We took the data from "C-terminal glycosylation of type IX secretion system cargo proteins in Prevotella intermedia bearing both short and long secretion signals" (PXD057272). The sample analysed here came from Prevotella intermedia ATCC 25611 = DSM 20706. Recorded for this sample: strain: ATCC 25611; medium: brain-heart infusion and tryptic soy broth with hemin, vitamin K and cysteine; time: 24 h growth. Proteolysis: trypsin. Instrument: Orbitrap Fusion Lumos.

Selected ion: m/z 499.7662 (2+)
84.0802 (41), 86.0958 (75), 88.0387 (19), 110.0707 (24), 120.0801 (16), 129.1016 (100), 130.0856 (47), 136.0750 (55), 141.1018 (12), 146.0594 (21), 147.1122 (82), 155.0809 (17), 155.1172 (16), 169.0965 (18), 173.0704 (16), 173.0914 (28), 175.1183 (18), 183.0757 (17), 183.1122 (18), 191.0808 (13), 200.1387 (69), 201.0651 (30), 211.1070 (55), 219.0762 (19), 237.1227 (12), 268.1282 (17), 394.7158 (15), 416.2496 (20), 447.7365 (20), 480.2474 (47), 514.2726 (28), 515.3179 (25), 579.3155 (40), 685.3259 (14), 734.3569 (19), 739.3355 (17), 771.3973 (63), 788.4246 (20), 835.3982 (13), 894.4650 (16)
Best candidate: LN[Ammonia-loss]GGDKNGIK (toss-up, 40%); or something unlisted (toss-up, 60%)
Measured neutral mass: 997.518 Da
Peaks accounted for: imm K-NH3 84.0802 | imm L/I 86.0958 | imm D 88.0387 | y1-H2O 129.1016 | y1-NH3 130.0856 | y1 147.1122 | a2 183.1122 | b2 211.1070 | b3 268.1282 | y8²⁺ 394.7158 | b8 739.3355 | y8-NH3 771.3973 | y8 788.4246 | b9-NH3 835.3982